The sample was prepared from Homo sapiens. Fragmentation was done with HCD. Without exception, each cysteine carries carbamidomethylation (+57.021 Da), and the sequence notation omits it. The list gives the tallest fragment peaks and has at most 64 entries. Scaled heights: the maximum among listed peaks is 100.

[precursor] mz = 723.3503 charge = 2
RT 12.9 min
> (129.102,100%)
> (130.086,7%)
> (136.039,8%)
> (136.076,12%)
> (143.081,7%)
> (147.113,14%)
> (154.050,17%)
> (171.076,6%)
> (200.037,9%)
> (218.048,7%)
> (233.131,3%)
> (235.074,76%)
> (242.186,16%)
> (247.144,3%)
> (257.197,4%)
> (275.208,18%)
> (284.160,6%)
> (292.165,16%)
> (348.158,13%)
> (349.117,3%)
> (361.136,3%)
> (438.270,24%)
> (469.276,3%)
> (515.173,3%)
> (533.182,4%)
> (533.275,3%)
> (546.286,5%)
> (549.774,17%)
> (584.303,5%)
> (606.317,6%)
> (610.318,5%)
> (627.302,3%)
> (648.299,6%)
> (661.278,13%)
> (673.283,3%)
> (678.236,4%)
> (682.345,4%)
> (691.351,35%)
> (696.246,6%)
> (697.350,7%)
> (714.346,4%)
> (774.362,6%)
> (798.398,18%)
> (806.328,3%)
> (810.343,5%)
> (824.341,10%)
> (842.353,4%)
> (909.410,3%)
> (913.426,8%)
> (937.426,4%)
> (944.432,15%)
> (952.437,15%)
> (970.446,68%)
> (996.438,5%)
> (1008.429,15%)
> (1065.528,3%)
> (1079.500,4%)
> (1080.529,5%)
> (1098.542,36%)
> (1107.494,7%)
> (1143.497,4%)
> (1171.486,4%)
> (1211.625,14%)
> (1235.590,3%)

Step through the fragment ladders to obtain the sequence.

Precursor at m/z 723.3503 and 2+, hence neutral mass 1444.686 Da.

y ladder, starting at 19.018 for water plus a proton, read from the C-terminus:
y1 147.113: +128.095 = K
y2 275.208: +128.095 = K
y3 438.270: +163.062 = Y
y5 610.318: +172.048 = a gap (could be D + G, in either order)
y6 697.350: +87.032 = S
y7 798.398: +101.048 = T
y8 913.426: +115.028 = D
y9 970.446: +57.020 = G
y10 1098.542: +128.096 = K
y11 1211.625: +113.083 = L/I
From the last y ion up to MH+: 234.07 = a gap (could be M(+15.99) + S, in either order)

b series, read from the N-terminus, starting from a proton (1.007):
b2 235.074: +234.067 = a gap (could be M(+15.99) + S, in either order)
b3 348.158: +113.084 = L/I
b5 533.275: +185.117 = a gap (could be G + K, in either order)
b6 648.299: +115.024 = D
b ion 1008.429: +360.130 = a gap (residues unknown)
b ion 1171.486: +163.057 = Y
How far from the last b ion to MH+ minus water? 256.20 = possibly K + K

The steps fix (234.067 Da)LKGDTS(172.048 Da)YKK, where a mass stands for residues that they leave open. Read L as L or I.

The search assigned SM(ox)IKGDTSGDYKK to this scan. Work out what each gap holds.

SM(ox) weighs 234.067, for the gap of 234.067.
GD weighs 172.048, for the gap of 172.048.
Calculated mass 1444.687 Da; observed 1444.686 Da.

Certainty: high, 99%
Peak identities:
y1-H2O 129.102
y1-NH3 130.086
immonium Y 136.076
y1 147.113
b2-CH4SO 171.076
b2 235.074
internal IK 242.186
y2-H2O 257.197
y2 275.208
b3-CH4SO 284.160
internal YK 292.165
b3 348.158
internal GDTS 361.136
y3 438.270
b5-CH4SO 469.276
b5 533.275
y10(2+) 549.774
b6-CH4SO 584.303
y11(2+) 606.317
y5 610.318
b6 648.299
precursor-CH4SO(2+) 691.351
y6 697.350
precursor-H2O(2+) 714.346
y7 798.398
y8 913.426
b10-CH4SO 944.432
y9-H2O 952.437
y9 970.446
b10 1008.429
y10-H2O 1080.529
y10 1098.542
b11-CH4SO 1107.494
a11 1143.497
b11 1171.486
y11 1211.625
b12-CH4SO 1235.590